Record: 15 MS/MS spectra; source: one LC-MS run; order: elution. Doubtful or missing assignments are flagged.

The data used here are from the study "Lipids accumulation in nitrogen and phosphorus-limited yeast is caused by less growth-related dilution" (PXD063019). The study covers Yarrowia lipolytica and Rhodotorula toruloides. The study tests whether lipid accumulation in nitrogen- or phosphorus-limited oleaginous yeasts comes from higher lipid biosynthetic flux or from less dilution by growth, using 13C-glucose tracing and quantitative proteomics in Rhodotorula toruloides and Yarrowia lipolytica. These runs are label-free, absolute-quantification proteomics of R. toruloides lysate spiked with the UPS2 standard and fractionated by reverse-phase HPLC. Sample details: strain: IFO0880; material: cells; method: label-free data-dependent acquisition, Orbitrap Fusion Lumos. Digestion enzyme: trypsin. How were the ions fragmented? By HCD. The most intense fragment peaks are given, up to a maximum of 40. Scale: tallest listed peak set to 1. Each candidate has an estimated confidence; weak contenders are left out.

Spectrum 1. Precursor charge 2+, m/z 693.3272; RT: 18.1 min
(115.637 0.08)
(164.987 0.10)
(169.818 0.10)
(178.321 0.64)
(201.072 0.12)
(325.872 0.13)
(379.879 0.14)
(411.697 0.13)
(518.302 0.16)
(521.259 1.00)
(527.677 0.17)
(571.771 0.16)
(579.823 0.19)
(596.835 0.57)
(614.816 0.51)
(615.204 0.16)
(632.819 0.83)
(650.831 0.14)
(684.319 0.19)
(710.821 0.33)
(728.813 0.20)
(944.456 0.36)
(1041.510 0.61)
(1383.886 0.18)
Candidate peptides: no confident match

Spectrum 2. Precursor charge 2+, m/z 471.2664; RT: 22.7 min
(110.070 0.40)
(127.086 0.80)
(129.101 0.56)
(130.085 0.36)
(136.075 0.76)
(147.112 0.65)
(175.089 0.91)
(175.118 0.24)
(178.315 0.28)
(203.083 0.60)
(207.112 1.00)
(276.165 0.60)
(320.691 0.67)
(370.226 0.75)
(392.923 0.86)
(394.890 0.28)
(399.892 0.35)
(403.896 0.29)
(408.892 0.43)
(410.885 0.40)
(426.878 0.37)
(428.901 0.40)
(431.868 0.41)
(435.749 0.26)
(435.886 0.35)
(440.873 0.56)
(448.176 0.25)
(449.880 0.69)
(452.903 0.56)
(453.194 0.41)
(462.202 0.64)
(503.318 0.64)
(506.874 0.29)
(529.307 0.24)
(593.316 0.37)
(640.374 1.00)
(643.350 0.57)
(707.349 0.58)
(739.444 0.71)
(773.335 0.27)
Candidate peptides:
  AMVHTIAAK (prob. 75%)
  other (prob. 25%)
Fragment assignments: imm H (110.070); y1-H2O+ (129.101); y1-NH3+ (130.085); y1+ (147.112); a2+ (175.089); b2+ (203.083); y6++ (320.691); y7++ (370.226); y8++ (435.749); y5+ (503.318); y6+ (640.374); y7+ (739.444)

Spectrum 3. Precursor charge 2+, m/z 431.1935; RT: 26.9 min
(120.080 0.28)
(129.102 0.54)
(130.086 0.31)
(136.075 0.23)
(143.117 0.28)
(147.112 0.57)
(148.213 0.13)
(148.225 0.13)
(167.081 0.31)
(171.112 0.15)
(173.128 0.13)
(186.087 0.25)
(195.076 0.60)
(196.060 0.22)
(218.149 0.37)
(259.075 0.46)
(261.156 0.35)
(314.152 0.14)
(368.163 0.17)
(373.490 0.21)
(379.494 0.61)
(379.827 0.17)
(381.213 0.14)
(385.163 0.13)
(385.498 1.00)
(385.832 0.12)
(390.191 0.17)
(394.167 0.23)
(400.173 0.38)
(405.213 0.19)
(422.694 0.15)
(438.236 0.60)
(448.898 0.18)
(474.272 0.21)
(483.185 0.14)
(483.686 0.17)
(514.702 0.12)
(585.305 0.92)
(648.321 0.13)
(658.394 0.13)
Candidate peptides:
  EM[Oxidation]FGYAK (prob. 95%)
Residues the ladder does not order: E1-M2
Fragment assignments: imm F (120.080); y1-H2O+ (129.102); y1-NH3+ (130.086); imm Y (136.075); y1+ (147.112); y2+ (218.149); b2-H2O+ (259.075); int FGY (368.163); y3+ (381.213); y4+ (438.236); y5+ (585.305)

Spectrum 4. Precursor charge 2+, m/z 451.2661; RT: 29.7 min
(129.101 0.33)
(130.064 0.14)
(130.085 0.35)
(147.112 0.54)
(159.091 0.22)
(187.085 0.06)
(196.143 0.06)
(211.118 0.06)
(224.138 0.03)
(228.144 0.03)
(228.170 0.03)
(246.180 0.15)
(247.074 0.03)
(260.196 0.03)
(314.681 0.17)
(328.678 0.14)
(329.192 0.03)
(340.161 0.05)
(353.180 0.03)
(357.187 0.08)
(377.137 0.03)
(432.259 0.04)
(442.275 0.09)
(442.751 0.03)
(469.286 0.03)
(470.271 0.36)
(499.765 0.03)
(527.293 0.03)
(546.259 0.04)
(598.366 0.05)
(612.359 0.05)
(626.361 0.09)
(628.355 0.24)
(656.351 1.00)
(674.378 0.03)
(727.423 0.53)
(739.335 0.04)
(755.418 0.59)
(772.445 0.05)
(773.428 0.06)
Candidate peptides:
  AREIWVK (prob. 80%)
  other (prob. 20%)
Fragment assignments: y1-H2O+ (129.101); y1-NH3+ (130.085); y1+ (147.112); imm W (159.091); b2-NH3+ (211.118); b2+ (228.144); y2-H2O+ (228.170); y2+ (246.180); b5++ (328.678); a3+ (329.192); b3-NH3+ (340.161); b3+ (357.187); y3+ (432.259); a4+ (442.275); p-NH3++ (442.751); b4+ (470.271); a5+ (628.355); b5+ (656.351); y5+ (674.378); a6+ (727.423); b6+ (755.418)

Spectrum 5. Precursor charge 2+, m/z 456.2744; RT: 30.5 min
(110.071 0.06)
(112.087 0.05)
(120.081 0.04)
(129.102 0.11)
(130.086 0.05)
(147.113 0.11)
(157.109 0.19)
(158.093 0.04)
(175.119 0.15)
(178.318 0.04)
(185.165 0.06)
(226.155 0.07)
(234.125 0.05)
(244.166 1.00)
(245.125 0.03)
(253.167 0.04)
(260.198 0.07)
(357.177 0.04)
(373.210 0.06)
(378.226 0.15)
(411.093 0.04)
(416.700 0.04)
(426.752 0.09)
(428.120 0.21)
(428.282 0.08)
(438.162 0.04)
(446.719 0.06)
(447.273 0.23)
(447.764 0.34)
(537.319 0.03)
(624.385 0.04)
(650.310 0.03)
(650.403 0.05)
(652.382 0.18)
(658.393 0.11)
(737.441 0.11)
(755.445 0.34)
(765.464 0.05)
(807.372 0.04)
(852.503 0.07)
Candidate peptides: unassigned

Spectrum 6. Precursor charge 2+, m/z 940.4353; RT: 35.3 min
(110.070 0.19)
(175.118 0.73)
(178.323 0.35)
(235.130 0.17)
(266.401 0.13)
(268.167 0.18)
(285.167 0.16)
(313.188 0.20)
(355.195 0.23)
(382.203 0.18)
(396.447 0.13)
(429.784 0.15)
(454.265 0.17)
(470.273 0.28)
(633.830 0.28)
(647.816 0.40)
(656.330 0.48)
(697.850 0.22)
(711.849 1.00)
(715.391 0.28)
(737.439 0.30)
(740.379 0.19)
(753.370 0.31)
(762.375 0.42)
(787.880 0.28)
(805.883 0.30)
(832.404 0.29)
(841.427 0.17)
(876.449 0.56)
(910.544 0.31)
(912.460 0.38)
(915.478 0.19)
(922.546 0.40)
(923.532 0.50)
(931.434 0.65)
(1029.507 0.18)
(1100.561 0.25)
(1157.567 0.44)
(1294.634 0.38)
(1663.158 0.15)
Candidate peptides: unidentified

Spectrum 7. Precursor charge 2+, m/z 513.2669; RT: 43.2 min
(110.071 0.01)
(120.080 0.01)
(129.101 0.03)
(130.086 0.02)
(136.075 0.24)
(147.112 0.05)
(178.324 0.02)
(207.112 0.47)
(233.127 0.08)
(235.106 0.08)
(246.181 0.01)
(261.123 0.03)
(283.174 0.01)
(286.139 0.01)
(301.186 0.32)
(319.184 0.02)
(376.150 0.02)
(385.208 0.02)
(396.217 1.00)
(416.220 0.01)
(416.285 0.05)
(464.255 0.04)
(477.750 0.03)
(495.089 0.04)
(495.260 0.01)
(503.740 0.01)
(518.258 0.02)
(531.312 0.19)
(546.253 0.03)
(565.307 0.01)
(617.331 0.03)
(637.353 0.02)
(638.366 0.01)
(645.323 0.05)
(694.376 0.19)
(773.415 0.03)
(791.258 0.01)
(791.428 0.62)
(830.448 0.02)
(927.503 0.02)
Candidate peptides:
  AYPYDGLVK (prob. 98%)
Residues the ladder does not order: G6-L7
Fragment assignments: y1-H2O+ (129.101); y1-NH3+ (130.086); imm Y (136.075); y1+ (147.112); a2+ (207.112); int YP-CO (233.127); b2+ (235.106); y2+ (246.181); int YP (261.123); int DGL (286.139); int PYD (376.150); int DGLV (385.208); y7++ (396.217); y4+ (416.285); y8++ (477.750); y5+ (531.312); int PYDGL (546.253); int PYDGLV (645.323); y6+ (694.376); y7-H2O+ (773.415); y7+ (791.428)

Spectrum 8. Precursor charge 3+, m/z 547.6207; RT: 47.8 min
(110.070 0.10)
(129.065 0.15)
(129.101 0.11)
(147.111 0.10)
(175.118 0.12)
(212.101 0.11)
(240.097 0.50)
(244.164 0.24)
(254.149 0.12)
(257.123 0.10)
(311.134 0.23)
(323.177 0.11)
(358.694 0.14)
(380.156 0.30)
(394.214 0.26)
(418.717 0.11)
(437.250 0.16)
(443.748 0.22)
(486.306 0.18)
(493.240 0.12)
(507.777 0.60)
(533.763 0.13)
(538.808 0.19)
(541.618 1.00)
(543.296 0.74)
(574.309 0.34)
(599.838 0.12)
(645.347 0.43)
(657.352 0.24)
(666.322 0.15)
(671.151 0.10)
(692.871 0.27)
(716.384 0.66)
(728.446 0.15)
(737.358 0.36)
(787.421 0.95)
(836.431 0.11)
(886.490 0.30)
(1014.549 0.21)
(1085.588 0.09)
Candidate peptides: no peptide assigned

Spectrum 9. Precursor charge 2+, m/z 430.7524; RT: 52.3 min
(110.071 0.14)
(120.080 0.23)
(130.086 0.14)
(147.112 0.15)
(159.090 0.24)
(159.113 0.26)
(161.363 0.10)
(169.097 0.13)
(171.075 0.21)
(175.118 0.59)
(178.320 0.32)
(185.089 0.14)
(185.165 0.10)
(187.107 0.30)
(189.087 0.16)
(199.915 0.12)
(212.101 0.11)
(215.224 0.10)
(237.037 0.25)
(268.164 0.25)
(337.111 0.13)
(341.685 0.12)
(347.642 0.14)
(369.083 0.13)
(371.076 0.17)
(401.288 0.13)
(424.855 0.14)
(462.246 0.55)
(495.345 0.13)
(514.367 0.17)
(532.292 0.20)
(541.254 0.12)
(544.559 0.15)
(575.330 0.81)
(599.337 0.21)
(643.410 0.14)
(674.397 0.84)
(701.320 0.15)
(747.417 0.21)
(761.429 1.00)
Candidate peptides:
  VSVITWR (prob. 90%)
Residues the ladder does not order: T5-W6
Fragment assignments: imm W (159.090); a2+ (159.113); b2-H2O+ (169.097); y1+ (175.118); b2+ (187.107); b3-H2O+ (268.164); y3+ (462.246); y4+ (575.330); y5+ (674.397); y6+ (761.429)

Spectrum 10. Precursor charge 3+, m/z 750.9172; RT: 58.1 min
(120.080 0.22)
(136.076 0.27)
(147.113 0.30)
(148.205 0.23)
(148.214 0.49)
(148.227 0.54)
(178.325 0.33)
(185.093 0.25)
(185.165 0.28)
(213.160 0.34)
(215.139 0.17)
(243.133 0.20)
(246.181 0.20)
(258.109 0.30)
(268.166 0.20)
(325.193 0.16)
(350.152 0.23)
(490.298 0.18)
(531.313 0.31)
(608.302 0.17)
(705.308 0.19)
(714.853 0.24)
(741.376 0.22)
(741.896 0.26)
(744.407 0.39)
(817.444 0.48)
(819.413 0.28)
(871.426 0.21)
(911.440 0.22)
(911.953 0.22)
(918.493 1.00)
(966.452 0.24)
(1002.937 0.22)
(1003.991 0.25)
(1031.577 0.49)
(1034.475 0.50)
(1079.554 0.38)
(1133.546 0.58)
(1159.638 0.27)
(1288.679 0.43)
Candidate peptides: unknown
Part of the spectrum fits: VLEQLTGQTPVTSK, 2+, precursor 750.92. Ions: y1+ (147.113); b2+ (213.160); y5+ (531.313); y8+ (817.444); y9+ (918.493); y10+ (1031.577); y11+ (1159.638); y12+ (1288.679)

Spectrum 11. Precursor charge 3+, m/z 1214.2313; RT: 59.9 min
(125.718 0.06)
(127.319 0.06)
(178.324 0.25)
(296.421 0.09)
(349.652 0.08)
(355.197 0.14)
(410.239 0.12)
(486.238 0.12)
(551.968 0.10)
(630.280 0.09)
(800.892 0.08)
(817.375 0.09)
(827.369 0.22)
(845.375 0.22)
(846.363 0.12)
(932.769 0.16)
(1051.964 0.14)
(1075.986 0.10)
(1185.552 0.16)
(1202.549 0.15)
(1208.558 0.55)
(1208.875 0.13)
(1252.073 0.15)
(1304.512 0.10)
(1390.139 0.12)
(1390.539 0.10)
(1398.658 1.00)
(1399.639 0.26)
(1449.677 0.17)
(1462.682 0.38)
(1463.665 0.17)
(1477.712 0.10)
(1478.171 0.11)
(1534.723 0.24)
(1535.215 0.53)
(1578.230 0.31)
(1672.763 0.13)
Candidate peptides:
  SPLGMSGGGTPPVSTAAAGGMAWHPTTSGQSQSGAAQSR (prob. 60%)
  other (prob. 40%)
Fragment assignments: b4+ (355.197); b5+ (486.238); b10-H2O+ (827.369); b10+ (845.375); y25++ (1208.558); y26++ (1252.073); y29-NH3++ (1390.139); y29++ (1398.658); y15+ (1462.682); y33++ (1534.723); y33++ 13C (1535.215); y34++ (1578.230)

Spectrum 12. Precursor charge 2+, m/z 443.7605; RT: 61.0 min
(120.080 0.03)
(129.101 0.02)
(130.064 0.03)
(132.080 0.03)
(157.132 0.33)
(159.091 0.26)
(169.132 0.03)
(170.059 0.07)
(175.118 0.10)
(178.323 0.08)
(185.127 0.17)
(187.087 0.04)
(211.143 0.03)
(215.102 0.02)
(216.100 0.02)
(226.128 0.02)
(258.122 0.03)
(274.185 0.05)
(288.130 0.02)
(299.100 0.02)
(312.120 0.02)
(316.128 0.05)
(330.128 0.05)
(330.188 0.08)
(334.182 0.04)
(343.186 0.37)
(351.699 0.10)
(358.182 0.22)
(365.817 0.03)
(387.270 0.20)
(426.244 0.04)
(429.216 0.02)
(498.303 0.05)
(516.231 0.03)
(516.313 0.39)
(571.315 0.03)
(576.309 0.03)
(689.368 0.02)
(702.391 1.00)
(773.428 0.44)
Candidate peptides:
  LAWEIVR (prob. 95%)
Residues the ladder does not order: none
Fragment assignments: a2+ (157.132); imm W (159.091); y1+ (175.118); b2+ (185.127); int AW (258.122); y2+ (274.185); int WE (316.128); y5-NH3++ (343.186); y5++ (351.699); y3+ (387.270); y4-H2O+ (498.303); y4+ (516.313); y5+ (702.391); y6+ (773.428)

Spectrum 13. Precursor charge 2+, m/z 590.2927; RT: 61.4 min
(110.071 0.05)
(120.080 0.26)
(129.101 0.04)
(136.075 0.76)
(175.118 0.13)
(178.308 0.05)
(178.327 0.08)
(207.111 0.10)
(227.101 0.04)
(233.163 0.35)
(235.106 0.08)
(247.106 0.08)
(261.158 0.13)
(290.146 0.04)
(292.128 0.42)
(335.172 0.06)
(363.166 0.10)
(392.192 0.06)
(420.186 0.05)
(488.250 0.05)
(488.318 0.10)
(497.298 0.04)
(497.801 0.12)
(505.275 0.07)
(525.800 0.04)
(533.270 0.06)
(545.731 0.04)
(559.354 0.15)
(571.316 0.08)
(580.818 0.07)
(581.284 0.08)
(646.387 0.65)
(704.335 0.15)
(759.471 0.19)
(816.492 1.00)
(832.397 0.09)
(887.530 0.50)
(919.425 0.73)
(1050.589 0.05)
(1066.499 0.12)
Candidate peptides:
  LFSQDWLDR (prob. 95%)
Residues the ladder does not order: D5-L7
Fragment assignments: imm F (120.080); y1+ (175.118); a2+ (233.163); b2+ (261.158); y2+ (290.146); p-H2O++ (581.284); y5+ (704.335); y6+ (832.397); y7+ (919.425); y8+ (1066.499)
Probably mixed in: GAYAGLSASILR, 2+, precursor 589.83. Ions: b3+ (292.128); b4+ (363.166); b5+ (420.186); y4+ (488.318); b6+ (533.270); y5+ (559.354); y6+ (646.387); y7+ (759.471); y8+ (816.492); y9+ (887.530); y10+ (1050.589)

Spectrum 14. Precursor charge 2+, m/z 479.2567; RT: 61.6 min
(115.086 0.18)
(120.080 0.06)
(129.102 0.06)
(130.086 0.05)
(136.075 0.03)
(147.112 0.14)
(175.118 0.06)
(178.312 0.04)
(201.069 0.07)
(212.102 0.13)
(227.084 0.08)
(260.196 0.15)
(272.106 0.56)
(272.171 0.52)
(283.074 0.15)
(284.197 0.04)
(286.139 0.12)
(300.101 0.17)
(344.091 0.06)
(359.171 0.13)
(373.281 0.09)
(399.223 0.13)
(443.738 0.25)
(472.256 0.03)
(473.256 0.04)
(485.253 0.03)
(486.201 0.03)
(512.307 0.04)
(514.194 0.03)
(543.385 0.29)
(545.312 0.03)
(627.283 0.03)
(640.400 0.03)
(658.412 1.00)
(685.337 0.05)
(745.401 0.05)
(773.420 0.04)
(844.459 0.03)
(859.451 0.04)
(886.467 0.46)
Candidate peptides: unassigned

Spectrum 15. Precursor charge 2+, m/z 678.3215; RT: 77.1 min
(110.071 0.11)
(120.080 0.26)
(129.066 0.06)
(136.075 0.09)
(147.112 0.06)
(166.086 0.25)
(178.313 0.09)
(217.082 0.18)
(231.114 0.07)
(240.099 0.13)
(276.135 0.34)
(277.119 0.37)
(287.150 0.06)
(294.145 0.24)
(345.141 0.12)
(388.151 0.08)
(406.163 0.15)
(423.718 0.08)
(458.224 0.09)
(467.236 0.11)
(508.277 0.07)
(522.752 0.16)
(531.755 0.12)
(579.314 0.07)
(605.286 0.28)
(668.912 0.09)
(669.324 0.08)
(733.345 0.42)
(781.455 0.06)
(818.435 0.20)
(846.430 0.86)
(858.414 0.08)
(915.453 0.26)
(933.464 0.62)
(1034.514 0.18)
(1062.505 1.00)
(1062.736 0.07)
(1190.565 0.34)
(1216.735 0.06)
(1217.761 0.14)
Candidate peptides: none found